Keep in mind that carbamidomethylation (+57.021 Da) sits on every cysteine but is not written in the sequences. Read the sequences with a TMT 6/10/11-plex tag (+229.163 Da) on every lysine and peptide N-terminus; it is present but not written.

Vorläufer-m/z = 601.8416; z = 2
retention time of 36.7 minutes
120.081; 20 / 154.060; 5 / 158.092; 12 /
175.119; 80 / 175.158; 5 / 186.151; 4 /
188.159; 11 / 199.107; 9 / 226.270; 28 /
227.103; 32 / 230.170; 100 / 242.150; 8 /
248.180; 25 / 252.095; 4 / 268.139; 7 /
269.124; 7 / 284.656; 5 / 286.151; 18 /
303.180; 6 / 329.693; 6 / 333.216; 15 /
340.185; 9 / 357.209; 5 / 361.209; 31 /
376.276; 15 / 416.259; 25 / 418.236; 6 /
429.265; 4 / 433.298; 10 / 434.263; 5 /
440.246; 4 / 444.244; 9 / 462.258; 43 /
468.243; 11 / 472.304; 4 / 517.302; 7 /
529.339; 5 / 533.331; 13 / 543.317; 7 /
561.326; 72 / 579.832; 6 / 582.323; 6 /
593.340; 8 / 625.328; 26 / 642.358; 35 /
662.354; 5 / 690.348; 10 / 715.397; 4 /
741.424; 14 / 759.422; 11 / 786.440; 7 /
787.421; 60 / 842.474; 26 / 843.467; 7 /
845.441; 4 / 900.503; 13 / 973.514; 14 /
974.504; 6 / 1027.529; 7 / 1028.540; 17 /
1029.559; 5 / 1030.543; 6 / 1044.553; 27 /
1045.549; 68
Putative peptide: MTVPEIQR
Confidence: confident, 99%
PTMs: only the fixed ones | Matched intensity: 64% | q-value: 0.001 | Protein match: ATP-dependent RNA helicase DHX33 (DHX33, Q9H6R0) | Observed mass: 1201.669 Da | Stretches of unproven order: P4-E5
Ion assignments:
120.081; 20 ? / 154.060; 5 ? / 158.092; 12 y(1)-NH3 /
175.119; 80 y(1) / 175.158; 5 ? / 186.151; 4 ? /
188.159; 11 ? / 199.107; 9 internal PE-CO / 226.270; 28 ? /
227.103; 32 internal PE / 230.170; 100 cleaved tag / 242.150; 8 internal IQ /
248.180; 25 ? / 252.095; 4 ? / 268.139; 7 ? /
269.124; 7 ? / 284.656; 5 ? / 286.151; 18 y(2)-NH3 /
303.180; 6 y(2) / 329.693; 6 ? / 333.216; 15 a(1) /
340.185; 9 internal PEI / 357.209; 5 ? / 361.209; 31 b(1) /
376.276; 15 ? / 416.259; 25 y(3) / 418.236; 6 ? /
429.265; 4 ? / 433.298; 10 ? / 434.263; 5 a(2) /
440.246; 4 ? / 444.244; 9 b(2)-H2O / 462.258; 43 b(2) /
468.243; 11 internal PEIQ / 472.304; 4 ? / 517.302; 7 ? /
529.339; 5 ? / 533.331; 13 a(3) / 543.317; 7 b(3)-H2O /
561.326; 72 b(3) / 579.832; 6 ? / 582.323; 6 ? /
593.340; 8 ? / 625.328; 26 y(5)-NH3 / 642.358; 35 y(5) /
662.354; 5 ? / 690.348; 10 ? / 715.397; 4 ? /
741.424; 14 y(6) / 759.422; 11 a(5) / 786.440; 7 ? /
787.421; 60 b(5) / 842.474; 26 y(7) / 843.467; 7 ? /
845.441; 4 ? / 900.503; 13 b(6) / 973.514; 14 ? /
974.504; 6 ? / 1027.529; 7 ? / 1028.540; 17 ? /
1029.559; 5 ? / 1030.543; 6 ? / 1044.553; 27 ? /
1045.549; 68 ?

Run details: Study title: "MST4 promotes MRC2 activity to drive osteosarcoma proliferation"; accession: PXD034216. Organism of origin: Homo sapiens. Recorded for this sample: strain: SaOS-2; material: osteosarcoma cells; tmt mix: MST4 overexpression and empty vector control, three replicates each. Proteins were digested with trypsin. Acquired on Orbitrap Fusion with HCD.